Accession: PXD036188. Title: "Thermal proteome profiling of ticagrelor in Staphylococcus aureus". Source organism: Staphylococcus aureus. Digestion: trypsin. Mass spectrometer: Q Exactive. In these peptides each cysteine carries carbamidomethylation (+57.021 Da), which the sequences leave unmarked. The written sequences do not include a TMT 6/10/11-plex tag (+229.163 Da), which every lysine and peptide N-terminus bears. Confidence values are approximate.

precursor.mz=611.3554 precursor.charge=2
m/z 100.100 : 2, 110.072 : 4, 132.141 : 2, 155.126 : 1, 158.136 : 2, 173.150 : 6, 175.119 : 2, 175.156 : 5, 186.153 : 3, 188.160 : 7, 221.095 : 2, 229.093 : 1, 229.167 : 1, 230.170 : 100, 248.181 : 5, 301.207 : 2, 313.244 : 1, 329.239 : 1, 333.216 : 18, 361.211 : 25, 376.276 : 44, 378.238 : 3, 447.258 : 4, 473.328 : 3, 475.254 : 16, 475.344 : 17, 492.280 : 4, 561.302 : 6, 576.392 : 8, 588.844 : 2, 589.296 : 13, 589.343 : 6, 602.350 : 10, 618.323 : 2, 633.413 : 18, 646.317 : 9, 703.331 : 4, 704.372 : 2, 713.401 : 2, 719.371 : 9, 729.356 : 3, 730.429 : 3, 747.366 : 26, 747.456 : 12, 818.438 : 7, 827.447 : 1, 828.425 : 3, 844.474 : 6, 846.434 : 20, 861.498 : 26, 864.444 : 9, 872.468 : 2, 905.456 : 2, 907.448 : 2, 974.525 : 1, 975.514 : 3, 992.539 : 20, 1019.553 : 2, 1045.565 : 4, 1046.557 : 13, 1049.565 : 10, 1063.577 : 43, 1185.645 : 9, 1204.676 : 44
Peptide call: MNNGTVK (prob. 99%)
PTMs: only the fixed ones
Theoretical neutral mass: 1220.6953 Da
Precursor mass error: +0.8 ppm
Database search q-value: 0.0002
Neutral mass: 1220.696 Da
Order not shown by the fragments: none
Peak assignments: 376.28 [y1+], 475.34 [y2+], 576.39 [y3+], 633.41 [y4+], 747.46 [y5+], 861.50 [y6+], 361.21 [b1+], 475.25 [b2+], 589.30 [b3+], 646.32 [b4+], 747.37 [b5+], 846.43 [b6+], 730.43 [y5-NH3+], 844.47 [y6-NH3+], 729.36 [b5-H2O+], 828.43 [b6-H2O+], 333.22 [a1+], 447.26 [a2+], 561.30 [a3+], 618.32 [a4+], 719.37 [a5+], 818.44 [a6+], 602.35 [p-H2O++], 229.09 [int(NN)], 230.17 [intact tag]